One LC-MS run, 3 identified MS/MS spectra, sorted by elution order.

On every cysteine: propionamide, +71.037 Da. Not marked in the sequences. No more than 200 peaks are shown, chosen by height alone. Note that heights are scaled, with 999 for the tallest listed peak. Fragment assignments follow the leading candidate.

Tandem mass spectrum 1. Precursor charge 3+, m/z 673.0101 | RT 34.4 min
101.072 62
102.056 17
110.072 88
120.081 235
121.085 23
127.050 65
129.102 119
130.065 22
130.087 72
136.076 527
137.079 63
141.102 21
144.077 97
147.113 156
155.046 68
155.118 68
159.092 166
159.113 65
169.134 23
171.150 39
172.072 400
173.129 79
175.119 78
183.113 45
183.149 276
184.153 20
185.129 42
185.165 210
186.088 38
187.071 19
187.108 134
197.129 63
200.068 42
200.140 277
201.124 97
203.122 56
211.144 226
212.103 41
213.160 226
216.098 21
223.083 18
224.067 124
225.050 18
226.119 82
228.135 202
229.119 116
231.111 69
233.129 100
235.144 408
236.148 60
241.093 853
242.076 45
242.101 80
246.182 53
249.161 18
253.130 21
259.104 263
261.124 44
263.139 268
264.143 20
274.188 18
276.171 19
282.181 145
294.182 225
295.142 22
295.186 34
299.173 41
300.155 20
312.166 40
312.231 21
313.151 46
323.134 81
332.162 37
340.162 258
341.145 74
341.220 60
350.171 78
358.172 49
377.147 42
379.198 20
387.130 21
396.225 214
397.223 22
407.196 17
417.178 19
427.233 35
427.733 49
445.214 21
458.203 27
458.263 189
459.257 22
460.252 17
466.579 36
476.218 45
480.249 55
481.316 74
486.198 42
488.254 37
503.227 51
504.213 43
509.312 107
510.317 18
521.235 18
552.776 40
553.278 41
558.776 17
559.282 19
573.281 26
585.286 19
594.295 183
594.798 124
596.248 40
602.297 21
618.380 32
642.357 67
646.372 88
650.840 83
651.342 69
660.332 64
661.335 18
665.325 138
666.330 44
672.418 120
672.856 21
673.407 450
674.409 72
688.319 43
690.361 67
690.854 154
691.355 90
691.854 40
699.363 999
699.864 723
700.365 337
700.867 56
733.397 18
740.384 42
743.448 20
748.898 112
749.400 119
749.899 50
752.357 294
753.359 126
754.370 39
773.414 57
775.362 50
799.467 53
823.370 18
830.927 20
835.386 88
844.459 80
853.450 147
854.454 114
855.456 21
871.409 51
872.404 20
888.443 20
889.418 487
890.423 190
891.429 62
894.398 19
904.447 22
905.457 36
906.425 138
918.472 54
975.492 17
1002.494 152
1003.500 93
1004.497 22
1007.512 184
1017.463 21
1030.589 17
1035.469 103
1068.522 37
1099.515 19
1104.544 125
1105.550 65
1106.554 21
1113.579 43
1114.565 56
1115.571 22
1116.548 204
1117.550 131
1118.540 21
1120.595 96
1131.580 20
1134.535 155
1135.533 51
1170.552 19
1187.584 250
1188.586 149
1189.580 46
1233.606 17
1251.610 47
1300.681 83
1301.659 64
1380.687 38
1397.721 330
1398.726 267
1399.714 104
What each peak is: 699.363: y13++, 241.093: b3-H2O, 699.864: y13++ isotope, 136.076: Imm-Y, 889.418: y8, 235.144: int(VY-CO), 172.072: b2, 700.365: y13++ 2nd isotope, 1397.721: y13, 752.357: y7, 200.140: int(NI-CO), 183.149: int(PL-CO), 263.139: int(VY), 1398.726: y13 isotope, 259.104: b3, 340.162: b4-H2O, 1187.584: y11, 120.081: Imm-F, 211.144: int(PL), 294.182: y2, 396.225: int(PLAN), 1116.548: y10, 228.135: int(NI), 890.423: y8 isotope, 594.295: y11++, 147.113: y1, 690.854: y13-NH3++, 1002.494: y9, 1188.586: y11 isotope, 282.181: int(PLA), 665.325: y6, 187.108: int(SV), 1117.550: y10 isotope, 753.359: y7 isotope, 594.798: y11++ isotope, 749.400: y14++ isotope, 129.102: y1-H2O, 748.898: y14++, 509.312: int(PLANI), 144.077: a2, 1003.500: y9 isotope, 691.355: y13-NH3++ isotope, 646.372: int(PLANIH), 110.072: Imm-H, 650.840: y12++, 350.171: int(SVY), 341.145: b4-NH3, 130.087: y1-NH3, 651.342: y12++ isotope, 231.111: a3, 155.046: b2-NH3, 690.361: y13-H2O++, 159.113: int(SV-CO), 137.079: Imm-Y isotope, 197.129: int(VP), 891.429: y8 2nd isotope, 101.072: Imm-Q, 236.148: int(VY-CO) isotope, 700.867: y13++ 3rd isotope, 480.249: y4, 871.409: y8-H2O, 503.227: b5-H2O, 749.899: y14++ 2nd isotope, 358.172: b4, 1189.580: y11 2nd isotope, 242.076: b3-NH3, 666.330: y6 isotope, 504.213: b5-NH3, 740.384: y14-NH3++, 185.129: int(LA), 299.173: int(LAN), 691.854: y13-NH3++ 2nd isotope, 754.370: y7 2nd isotope, 186.088: int(AN), 1380.687: y13-NH3, 332.162: int(SVY-H2O), 295.186: y2 isotope, 121.085: Imm-F isotope, 169.134: int(VP-CO), 1004.497: y9 2nd isotope, 445.214: y8++, 602.297: b6-H2O, 264.143: int(VY) isotope, 872.404: y8-H2O isotope, 184.153: int(PL-CO) isotope, 559.282: y10++ isotope, 585.286: y11-H2O++, 187.071: int(GE), 1170.552: y11-NH3, 1099.515: y10-NH3, 276.171: y2-H2O, 521.235: b5, 510.317: int(PLANI) isotope, 102.056: Imm-E, 407.196: int(GSVY), 558.776: y10++
Rank 1: NGSVYVPLANIHSGQGEFK (99%)

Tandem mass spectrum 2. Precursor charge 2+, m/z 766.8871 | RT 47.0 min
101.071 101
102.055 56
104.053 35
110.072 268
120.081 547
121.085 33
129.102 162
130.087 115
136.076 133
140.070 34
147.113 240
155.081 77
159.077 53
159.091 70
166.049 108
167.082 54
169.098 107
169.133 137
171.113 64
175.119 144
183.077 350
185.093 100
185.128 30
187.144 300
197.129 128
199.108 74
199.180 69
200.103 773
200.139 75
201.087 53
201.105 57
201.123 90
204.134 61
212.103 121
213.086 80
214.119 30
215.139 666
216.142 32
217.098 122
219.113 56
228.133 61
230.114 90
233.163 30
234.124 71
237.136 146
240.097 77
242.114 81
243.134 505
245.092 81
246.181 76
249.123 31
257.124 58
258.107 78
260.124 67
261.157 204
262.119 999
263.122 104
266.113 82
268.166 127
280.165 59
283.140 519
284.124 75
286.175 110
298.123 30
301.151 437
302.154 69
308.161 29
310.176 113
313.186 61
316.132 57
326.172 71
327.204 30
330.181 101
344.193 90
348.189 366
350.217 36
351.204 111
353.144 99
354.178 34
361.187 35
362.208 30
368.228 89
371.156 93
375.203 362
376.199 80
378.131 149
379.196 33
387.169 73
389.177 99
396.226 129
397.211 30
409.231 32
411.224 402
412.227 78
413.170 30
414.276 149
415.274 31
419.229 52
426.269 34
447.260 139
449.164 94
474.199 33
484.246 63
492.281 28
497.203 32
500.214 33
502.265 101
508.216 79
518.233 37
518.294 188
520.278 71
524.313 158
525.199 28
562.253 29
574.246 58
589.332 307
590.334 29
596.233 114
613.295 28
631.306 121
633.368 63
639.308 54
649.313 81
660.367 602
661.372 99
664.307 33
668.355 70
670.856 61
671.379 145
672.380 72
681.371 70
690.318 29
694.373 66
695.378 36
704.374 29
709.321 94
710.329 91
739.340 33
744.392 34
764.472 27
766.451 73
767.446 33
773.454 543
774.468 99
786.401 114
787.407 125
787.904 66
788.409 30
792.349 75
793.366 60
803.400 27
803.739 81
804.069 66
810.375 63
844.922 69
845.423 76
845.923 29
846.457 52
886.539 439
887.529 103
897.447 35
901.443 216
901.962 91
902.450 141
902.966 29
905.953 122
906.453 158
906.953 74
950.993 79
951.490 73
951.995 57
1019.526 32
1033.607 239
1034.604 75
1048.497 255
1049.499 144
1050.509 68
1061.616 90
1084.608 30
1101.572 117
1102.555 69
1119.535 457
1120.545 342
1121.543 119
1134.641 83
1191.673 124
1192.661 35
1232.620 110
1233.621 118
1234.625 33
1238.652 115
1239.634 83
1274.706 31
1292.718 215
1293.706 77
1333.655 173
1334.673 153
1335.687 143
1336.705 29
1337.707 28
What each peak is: 200.103: b2, 120.081: Imm-F, 283.140: b3-H2O, 1119.535: y9, 301.151: b3, 411.224: y3, 183.077: b2-NH3, 1120.545: y9 isotope, 1048.497: y8, 147.113: y1, 1333.655: y11, 129.102: y1-H2O, 524.313: y4, 378.131: int(FDD), 671.379: y5, 1049.499: y8 isotope, 136.076: Imm-Y, 396.226: b4-H2O, 268.166: int(TIA-H2O), 1121.543: y9 2nd isotope, 1233.621: y10 isotope, 130.087: y1-NH3, 786.401: y6, 310.176: y2, 286.175: int(TIA), 1232.620: y10, 101.071: Imm-Q, 449.164: int(AFDD), 412.227: y3 isotope, 284.124: b3-NH3, 672.380: y5 isotope, 302.154: b3 isotope, 1050.509: y8 2nd isotope, 201.105: b2 isotope, 1234.625: y10 2nd isotope, 121.085: Imm-F isotope, 362.208: int(FIT), 397.211: b4-NH3, 525.199: int(FDDF)
Rank 1: AQTIAFDDFITYK (99%)

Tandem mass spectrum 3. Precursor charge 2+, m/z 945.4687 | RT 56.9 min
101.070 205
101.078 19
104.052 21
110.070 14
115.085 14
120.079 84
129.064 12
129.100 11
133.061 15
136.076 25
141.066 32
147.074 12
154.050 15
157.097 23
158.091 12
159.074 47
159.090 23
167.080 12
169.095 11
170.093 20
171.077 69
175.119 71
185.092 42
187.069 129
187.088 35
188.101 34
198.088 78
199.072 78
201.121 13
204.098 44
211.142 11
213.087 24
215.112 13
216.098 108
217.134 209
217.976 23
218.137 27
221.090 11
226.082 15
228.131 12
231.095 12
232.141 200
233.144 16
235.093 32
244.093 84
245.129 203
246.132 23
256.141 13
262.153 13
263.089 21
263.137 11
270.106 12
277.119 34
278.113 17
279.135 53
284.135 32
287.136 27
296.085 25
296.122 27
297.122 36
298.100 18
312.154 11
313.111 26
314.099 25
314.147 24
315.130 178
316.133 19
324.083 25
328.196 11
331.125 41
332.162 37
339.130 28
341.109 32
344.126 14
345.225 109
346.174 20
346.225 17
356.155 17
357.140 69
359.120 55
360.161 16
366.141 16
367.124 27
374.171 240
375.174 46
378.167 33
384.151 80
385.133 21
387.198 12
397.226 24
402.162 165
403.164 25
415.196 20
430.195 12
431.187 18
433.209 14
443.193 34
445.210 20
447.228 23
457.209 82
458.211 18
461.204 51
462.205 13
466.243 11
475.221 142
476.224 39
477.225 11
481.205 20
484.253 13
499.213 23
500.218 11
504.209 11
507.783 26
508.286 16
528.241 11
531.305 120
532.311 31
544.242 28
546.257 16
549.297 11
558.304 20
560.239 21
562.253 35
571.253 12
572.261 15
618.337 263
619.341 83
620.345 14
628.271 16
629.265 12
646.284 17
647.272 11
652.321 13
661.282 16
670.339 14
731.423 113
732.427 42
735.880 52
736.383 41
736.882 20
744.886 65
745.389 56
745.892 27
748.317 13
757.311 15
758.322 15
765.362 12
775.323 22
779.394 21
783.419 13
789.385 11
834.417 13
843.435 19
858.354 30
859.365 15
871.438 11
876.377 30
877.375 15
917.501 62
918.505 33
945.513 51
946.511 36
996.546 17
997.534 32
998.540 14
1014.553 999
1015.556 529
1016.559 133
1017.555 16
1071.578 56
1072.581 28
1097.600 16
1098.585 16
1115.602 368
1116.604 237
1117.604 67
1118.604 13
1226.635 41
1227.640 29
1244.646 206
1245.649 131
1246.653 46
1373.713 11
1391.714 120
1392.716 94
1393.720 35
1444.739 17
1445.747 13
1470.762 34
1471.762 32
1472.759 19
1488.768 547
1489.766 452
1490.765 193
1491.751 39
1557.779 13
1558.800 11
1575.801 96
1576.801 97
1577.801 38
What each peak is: 1014.553: y8, 1488.768: y12, 1015.556: y8 isotope, 1489.766: y12 isotope, 1115.602: y9, 618.337: y5, 374.171: int(PFE), 1116.604: y9 isotope, 217.134: int(PF-CO), 1244.646: y10, 101.070: Imm-Q, 245.129: int(PF), 232.141: y2, 1490.765: y12 2nd isotope, 315.130: b3, 402.162: b4, 475.221: int(PFET), 1016.559: y8 2nd isotope, 1245.649: y10 isotope, 187.069: b2, 531.305: y4, 1391.714: y11, 731.423: y6, 345.225: y3, 216.098: int(QS), 1576.801: y13 isotope, 1575.801: y13, 1392.716: y11 isotope, 120.079: Imm-F, 244.093: int(DQ), 619.341: y5 isotope, 384.151: b4-H2O, 198.088: int(QS-H2O), 175.119: y1, 1117.604: y9 2nd isotope, 744.886: y12++, 917.501: y7, 745.389: y12++ isotope, 735.880: y12-H2O++, 461.204: int(SPFE), 159.074: a2, 1246.653: y10 2nd isotope, 375.174: int(PFE) isotope, 185.092: int(SP), 732.427: y6 isotope, 1226.635: y10-H2O, 331.125: int(DQS), 736.383: y12-H2O++ isotope, 476.224: int(PFET) isotope, 1577.801: y13 2nd isotope, 332.162: int(SPF), 297.122: b3-H2O, 1393.720: y11 2nd isotope, 1470.762: y12-H2O, 277.119: int(FE), 378.167: int(FET), 918.505: y7 isotope, 997.534: y8-NH3, 1471.762: y12-H2O isotope, 532.311: y4 isotope, 876.377: b8, 1227.640: y10-H2O isotope, 218.137: int(PF-CO) isotope, 287.136: a3, 745.892: y12++ 2nd isotope, 507.783: y8++, 403.164: b4 isotope, 397.226: int(PWL), 157.097: int(SP-CO), 246.132: int(PF) isotope, 159.090: Imm-W, 499.213: b5, 775.323: b7, 779.394: y13-H2O++, 385.133: b4-NH3, 481.205: b5-H2O, 558.304: y9++, 736.882: y12-H2O++ 2nd isotope, 1472.759: y12-H2O 2nd isotope, 843.435: y14-H2O++, 316.133: b3 isotope, 646.284: b6, 996.546: y8-H2O, 1017.555: y8 3rd isotope, 233.144: y2 isotope, 628.271: b6-H2O, 1097.600: y9-H2O, 508.286: y8++ isotope, 1098.585: y9-NH3, 757.311: b7-H2O, 877.375: b8 isotope, 670.339: int(PWLSW), 620.345: y5 2nd isotope, 998.540: y8-NH3 isotope, 484.253: int(PWLS), 1118.604: y9 3rd isotope, 215.112: y2-NH3, 1557.779: y13-H2O, 783.419: int(PWLSWI), 462.205: int(SPFE) isotope, 158.091: y1-NH3, 500.218: b5 isotope, 549.297: y9-H2O++, 1373.713: y11-H2O, 328.196: y3-NH3, 477.225: int(PFET) 2nd isotope
Rank 1: ADQSPFETPWLSWIGR (99%)

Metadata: Protein cleavage by trypsin. Tandem mass spectra were obtained on Q Exactive.